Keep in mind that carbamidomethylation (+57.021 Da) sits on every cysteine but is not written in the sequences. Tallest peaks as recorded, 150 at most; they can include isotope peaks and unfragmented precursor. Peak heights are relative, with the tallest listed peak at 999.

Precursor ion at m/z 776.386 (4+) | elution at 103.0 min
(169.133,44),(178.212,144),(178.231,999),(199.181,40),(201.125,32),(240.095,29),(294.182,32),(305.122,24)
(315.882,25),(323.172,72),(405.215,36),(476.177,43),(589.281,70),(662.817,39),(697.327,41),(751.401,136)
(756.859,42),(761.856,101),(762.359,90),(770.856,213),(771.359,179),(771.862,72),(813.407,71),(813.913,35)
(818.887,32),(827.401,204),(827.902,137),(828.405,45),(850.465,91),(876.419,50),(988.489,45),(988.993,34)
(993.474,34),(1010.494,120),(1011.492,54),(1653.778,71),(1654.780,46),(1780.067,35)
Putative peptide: LSSTHDVVSHNFSELPVGSVCVTDIQFK
Chance of being right: 90%
PTMs: only the fixed ones; Chemical formula: C136H212N36O45S; Theoretical neutral mass: 3101.5128 Da; Intensity explained: 55%; Bonds covered: 9 of 27; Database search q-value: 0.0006; Neutral mass: 3101.515 Da
Explained peaks:
201.13	b2
294.18	y2
405.22	y3-NH3
476.18	int CVTD
589.28	b11^2
662.82	b12^2
697.33	b13-H2O^2
751.40	y6
761.86	b14-H2O^2
762.36	b14-H2O^2+i
770.86	b14^2
771.36	b14^2+i
771.86	b14^2+2i
818.89	b15-NH3^2
827.40	b15^2
827.90	b15^2+i
828.41	b15^2+2i
850.47	y7
988.49	b19-H2O^2
988.99	b19-H2O^2+i
993.47	y8-NH3
1010.49	y8
1011.49	y8+i
1653.78	b15
1654.78	b15+i

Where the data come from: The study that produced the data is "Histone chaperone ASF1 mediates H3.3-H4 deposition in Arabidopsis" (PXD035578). Taxonomy: Arabidopsis thaliana. Conditions of this sample: strain: Col-0; method: IP-MS, 140 min gradient, Orbitrap. The digest was prepared with trypsin. Method used for fragmentation: HCD.